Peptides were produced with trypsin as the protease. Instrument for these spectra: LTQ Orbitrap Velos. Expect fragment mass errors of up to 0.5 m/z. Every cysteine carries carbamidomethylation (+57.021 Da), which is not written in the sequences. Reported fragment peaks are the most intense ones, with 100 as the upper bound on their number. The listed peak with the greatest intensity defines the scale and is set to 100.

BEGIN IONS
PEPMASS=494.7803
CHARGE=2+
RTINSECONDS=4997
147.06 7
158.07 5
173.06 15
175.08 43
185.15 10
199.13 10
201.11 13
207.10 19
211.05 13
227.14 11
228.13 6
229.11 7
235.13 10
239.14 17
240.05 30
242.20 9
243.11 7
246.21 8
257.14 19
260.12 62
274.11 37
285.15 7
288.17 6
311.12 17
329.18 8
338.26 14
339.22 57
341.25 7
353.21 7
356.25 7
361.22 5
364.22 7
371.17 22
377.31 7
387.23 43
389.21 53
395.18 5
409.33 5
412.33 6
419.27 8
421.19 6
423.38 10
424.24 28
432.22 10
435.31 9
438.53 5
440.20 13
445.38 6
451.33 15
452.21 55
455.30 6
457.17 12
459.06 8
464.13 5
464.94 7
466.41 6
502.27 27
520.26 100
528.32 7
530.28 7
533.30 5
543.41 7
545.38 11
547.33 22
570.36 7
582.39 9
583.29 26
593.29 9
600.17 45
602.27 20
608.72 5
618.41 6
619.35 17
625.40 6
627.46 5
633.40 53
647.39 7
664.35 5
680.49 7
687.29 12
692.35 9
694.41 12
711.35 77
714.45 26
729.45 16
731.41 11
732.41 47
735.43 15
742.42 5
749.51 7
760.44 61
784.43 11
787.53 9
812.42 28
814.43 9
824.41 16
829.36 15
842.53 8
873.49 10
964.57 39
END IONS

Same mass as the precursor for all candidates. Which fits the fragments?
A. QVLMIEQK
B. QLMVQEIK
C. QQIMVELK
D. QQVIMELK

Answer: D

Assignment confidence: firm, 99%
Marked peaks:
147.06	y1+
260.12	y2+
389.21	y3+
520.26	y4+
633.40	y5+
732.41	y6+
257.14	b2+
356.25	b3+
600.17	b5+
729.45	b6+
242.20	y2-H2O+
371.17	y3-H2O+
502.27	y4-H2O+
714.45	y6-H2O+
239.14	b2-H2O+
240.05	b2-NH3+
339.22	b3-NH3+
451.33	b4-H2O+
452.21	b4-NH3+
583.29	b5-NH3+
711.35	b6-H2O+
824.41	b7-H2O+
229.11	a2+
814.43	a7+
842.53	b7+ or y7-H2O+